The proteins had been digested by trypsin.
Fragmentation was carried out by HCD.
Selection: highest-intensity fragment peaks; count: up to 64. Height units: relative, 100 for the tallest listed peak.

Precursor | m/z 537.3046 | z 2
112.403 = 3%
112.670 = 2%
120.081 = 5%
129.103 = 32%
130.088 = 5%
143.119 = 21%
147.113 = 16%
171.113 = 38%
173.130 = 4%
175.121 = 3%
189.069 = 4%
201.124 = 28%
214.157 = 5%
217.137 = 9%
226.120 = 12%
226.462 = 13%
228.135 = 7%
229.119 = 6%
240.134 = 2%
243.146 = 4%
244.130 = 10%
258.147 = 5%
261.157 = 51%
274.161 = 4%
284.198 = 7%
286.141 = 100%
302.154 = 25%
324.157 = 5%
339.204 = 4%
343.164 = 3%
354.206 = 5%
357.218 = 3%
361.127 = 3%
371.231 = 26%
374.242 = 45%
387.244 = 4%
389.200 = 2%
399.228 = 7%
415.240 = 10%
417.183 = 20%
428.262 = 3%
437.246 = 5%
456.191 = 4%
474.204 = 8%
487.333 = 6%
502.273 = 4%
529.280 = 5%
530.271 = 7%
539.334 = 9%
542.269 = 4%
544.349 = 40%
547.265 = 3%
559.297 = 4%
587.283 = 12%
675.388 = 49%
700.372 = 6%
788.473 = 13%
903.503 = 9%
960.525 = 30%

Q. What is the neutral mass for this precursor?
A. Take the m/z, subtract 1.00728, multiply what remains by 2, and you get 1072.595 Da.

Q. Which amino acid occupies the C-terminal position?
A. Lysine, K.

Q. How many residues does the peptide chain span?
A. Residue count: 10.

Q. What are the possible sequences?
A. LGDIMGILNK
Posterior probability: 99%
Alternatives: none found

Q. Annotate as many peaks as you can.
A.
129.103	y1-H2O
130.088	y1-NH3
143.119	a2
147.113	y1
171.113	b2
189.069	internal MG
201.124	internal DI-CO
228.135	internal LN
229.119	internal DI
243.146	y2-H2O
244.130	y2-NH3
258.147	a3
261.157	y2
284.198	internal GIL
286.141	b3
302.154	internal IMG
357.218	y3-NH3
371.231	a4
374.242	y3
399.228	b4
415.240	internal IMGI
417.183	internal GDIM
502.273	a5
530.271	b5
544.349	y5
559.297	a6
587.283	b6
675.388	y6
700.372	b7
788.473	y7
903.503	y8
960.525	y9

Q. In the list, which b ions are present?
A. b2, b3, b4, b5, b6 and b7.

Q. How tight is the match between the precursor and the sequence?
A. The calculated value is m/z 537.3048, and the resulting error is -0.4 ppm.

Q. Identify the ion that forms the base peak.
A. That peak, m/z 286.141, is b3: the first 3 residues (LGD), charge 1+.